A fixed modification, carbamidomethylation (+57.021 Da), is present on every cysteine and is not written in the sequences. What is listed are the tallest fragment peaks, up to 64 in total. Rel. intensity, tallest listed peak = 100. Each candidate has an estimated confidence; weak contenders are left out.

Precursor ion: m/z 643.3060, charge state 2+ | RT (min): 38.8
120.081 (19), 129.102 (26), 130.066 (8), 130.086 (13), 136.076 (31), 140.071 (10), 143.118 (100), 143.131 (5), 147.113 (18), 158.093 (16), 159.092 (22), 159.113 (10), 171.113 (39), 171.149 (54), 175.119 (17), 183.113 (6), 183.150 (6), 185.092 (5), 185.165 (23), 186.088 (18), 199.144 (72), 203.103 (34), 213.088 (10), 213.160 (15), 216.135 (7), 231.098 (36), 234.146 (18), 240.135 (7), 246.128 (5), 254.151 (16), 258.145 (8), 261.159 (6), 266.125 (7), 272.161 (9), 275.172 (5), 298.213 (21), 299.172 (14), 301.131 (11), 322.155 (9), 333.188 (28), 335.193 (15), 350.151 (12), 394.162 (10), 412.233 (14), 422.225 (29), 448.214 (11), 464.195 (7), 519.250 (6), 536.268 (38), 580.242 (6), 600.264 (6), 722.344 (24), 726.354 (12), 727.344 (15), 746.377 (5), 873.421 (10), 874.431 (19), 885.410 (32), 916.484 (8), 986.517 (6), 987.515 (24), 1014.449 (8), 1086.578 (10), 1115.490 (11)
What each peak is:
ion	m/z
y1	147.113
y2	234.146
y3	335.193
y4	422.225
y5	536.268
y6	722.344
y7	885.410
y8	1014.449
b2	171.113
b3	272.161
y1-H2O	129.102
y1-NH3	130.086
y2-H2O	216.135
b3-H2O	254.151
a2	143.118
int TEY	394.162
int YWN	464.195
int TEYW	580.242
imm. Y	136.076
imm. W	159.092
Hits: {"AVTEYWNSTSK": "99%"}
Modifications: none; Formula: C57H84N14O20; Theoretical neutral mass: 1284.5986 Da; Error: -0.9 ppm; Cleavages seen: 9 of 10; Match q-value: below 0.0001; Protein match: Plasmid-related membrane protein (PMI2454, B4EWS1); Position in protein: 696-706; Measured neutral mass: 1284.597 Da

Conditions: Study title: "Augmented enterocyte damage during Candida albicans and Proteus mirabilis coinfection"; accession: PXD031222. The study covers Candida albicans and Proteus mirabilis HI4320. Experimental condition: strain: HI4320; medium: KBM cell culture medium; treatment: none (unconditioned medium); time: 5 h. The protease used was trypsin. Instrument used: Q Exactive HF.